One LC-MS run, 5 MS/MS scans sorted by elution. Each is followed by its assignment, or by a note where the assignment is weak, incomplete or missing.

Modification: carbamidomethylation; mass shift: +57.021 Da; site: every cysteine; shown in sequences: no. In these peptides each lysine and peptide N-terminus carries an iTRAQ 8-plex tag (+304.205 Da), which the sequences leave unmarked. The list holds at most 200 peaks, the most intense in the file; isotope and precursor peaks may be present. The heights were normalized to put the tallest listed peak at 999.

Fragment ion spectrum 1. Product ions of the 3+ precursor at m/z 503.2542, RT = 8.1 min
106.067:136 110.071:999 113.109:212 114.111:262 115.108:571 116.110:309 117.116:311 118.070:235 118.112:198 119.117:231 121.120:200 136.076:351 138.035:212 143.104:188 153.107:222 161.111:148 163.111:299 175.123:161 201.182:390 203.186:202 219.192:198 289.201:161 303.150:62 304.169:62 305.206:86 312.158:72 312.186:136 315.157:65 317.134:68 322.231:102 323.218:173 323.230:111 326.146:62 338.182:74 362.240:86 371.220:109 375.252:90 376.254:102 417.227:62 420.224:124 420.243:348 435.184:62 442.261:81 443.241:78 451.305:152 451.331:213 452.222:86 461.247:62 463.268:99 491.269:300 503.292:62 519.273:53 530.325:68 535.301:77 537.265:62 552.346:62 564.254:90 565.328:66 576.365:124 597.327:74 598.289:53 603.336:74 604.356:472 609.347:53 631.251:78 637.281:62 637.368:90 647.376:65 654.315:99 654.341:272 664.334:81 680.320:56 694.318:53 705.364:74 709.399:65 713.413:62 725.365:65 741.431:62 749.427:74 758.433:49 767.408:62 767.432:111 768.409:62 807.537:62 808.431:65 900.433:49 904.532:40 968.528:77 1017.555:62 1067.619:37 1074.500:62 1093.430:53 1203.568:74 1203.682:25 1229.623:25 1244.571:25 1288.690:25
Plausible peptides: none found

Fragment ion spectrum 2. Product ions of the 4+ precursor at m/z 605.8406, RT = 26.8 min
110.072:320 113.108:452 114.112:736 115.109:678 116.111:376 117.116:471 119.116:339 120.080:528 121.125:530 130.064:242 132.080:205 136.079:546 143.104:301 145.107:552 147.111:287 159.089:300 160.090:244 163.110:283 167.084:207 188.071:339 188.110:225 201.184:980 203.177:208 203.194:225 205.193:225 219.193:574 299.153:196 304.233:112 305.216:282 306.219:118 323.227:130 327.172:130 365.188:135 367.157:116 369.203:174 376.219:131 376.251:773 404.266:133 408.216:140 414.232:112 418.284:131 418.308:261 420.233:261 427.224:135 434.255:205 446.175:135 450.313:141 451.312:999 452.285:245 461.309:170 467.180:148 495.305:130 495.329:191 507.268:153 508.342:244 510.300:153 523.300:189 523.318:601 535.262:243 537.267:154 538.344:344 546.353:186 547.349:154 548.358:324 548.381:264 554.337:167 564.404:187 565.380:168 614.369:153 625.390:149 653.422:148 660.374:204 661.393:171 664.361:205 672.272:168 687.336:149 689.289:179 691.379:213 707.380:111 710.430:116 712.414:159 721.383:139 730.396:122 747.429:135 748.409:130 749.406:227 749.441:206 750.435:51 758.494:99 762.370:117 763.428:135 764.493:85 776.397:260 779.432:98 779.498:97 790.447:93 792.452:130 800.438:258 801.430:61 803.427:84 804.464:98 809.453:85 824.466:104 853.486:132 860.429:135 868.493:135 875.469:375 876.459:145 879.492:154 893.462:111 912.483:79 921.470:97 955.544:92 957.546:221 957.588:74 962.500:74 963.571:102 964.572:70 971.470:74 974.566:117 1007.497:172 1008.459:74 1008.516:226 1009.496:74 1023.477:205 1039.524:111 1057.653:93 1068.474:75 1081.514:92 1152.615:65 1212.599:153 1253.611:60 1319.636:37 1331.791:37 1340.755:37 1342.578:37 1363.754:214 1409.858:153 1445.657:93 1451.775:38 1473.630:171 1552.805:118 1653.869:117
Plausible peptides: unidentified

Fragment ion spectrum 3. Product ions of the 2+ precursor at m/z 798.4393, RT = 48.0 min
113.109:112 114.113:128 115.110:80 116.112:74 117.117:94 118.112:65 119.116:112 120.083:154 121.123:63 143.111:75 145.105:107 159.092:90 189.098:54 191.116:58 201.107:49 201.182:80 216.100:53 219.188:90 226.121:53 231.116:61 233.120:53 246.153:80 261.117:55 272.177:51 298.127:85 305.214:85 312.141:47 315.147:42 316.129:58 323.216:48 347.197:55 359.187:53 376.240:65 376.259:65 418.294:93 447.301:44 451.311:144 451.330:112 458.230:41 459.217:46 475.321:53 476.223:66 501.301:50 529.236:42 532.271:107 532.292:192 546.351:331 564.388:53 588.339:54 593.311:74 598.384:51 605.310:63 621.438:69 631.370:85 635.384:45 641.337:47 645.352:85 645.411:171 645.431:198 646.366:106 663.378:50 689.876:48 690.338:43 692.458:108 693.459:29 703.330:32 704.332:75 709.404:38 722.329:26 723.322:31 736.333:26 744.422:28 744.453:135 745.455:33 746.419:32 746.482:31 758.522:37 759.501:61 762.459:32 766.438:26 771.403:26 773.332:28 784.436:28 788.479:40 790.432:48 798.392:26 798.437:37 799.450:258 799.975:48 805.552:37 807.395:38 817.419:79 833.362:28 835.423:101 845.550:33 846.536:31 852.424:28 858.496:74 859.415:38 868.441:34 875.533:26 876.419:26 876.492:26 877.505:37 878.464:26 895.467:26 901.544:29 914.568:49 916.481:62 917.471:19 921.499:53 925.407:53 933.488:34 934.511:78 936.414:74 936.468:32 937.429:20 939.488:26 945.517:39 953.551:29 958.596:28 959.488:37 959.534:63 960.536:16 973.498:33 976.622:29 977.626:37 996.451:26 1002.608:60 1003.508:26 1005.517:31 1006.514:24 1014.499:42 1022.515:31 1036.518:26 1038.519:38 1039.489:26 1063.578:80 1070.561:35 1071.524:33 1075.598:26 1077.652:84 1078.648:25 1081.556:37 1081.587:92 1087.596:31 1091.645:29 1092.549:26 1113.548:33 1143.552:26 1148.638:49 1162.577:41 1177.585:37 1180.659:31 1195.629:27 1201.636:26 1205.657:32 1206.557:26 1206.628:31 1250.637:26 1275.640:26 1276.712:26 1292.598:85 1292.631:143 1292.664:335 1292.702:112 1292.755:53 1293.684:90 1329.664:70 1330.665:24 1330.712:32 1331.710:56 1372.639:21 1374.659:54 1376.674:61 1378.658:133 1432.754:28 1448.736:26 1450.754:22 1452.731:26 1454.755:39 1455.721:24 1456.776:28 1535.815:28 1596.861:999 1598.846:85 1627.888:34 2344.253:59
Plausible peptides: none found

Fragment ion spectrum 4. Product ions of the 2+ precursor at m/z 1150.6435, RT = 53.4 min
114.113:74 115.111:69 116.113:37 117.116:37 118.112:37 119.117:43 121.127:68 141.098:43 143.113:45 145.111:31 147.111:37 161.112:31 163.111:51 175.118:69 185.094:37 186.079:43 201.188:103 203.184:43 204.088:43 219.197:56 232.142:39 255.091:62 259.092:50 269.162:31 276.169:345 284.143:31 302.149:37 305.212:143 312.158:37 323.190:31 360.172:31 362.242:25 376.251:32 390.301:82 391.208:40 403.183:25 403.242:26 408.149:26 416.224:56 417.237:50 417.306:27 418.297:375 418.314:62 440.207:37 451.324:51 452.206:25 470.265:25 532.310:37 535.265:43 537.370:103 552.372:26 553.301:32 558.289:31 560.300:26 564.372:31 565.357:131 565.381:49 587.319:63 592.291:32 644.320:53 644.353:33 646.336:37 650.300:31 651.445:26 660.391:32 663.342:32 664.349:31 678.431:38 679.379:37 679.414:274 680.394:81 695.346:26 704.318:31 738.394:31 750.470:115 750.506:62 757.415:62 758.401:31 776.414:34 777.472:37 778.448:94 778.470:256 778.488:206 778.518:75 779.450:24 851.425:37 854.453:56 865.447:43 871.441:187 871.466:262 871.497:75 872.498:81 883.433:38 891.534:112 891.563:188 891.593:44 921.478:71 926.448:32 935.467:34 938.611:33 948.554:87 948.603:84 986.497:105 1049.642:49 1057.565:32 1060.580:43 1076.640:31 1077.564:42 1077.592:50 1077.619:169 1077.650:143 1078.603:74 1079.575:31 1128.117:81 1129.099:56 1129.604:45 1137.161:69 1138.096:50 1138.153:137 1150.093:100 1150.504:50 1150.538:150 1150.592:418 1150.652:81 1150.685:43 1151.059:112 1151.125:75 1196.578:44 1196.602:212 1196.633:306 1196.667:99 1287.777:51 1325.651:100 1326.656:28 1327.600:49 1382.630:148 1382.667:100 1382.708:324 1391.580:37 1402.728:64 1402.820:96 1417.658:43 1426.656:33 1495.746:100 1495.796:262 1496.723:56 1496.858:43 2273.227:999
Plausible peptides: not identified

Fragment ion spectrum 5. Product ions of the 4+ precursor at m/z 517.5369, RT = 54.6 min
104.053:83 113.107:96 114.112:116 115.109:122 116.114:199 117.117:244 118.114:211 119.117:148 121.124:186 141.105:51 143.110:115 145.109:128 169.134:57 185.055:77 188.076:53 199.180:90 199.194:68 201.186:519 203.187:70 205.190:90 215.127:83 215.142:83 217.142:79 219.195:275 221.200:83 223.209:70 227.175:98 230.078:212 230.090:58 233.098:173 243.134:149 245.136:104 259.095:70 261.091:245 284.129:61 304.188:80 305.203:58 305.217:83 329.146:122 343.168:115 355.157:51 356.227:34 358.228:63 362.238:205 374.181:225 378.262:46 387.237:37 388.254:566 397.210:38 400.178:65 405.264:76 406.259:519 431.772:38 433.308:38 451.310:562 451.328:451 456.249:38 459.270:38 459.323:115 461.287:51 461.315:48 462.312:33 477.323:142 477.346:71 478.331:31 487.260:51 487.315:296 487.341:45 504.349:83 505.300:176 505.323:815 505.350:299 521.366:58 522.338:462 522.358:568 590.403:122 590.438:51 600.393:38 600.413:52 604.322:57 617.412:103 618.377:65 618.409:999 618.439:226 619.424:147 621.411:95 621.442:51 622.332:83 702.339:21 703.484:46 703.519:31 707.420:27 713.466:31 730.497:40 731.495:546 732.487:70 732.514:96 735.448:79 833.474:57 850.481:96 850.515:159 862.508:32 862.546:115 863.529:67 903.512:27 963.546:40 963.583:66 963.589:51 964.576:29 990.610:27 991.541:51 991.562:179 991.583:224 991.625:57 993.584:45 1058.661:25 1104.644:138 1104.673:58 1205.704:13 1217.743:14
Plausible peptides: not identified

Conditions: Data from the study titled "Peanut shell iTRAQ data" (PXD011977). The sample under study is from Arachis hypogaea. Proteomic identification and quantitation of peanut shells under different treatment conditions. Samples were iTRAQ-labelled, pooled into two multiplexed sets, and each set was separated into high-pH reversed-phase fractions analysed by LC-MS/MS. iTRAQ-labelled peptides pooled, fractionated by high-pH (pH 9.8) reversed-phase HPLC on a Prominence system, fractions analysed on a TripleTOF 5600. Sample conditions: run type: fraction series; material: shell; extract: high-pH reversed-phase peptide fraction; itraq channels: mixed treatment conditions. Protease used: trypsin. Acquisition instrument: TripleTOF 5600.